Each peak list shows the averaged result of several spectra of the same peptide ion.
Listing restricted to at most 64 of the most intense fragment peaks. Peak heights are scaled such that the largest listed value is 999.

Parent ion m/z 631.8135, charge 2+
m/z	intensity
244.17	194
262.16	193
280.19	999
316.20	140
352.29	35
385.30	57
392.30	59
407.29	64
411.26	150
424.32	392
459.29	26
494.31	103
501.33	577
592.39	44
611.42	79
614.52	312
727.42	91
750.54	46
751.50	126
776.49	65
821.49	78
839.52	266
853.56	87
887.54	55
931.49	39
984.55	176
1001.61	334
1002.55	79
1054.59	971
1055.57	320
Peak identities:
- y3, 424.32
- y6, 751.50
- y9, 1054.59
- b3, 280.19
- b4, 411.26
- b6, 611.42
- b8, 839.52
- b9, 1002.55
- y2-NH3, 244.17
- y3-NH3, 407.29
- b3-H2O, 262.16
- b5-H2O, 494.31
- b8-H2O, 821.49
- b9-H2O, 984.55
- y9 M+1, 1055.57
Candidate: AHAMTVDLYNK
Certainty: very strong
Molecular formula: C55H87N15O17S | Monoisotopic mass: 1261.6125 Da | Residues the ladder does not order: A1-H2, D7-L8, N10-K11

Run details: Organism(s): Zea mays. Fragmentation method: HCD. Fragment m/z values are accurate only to about 0.5.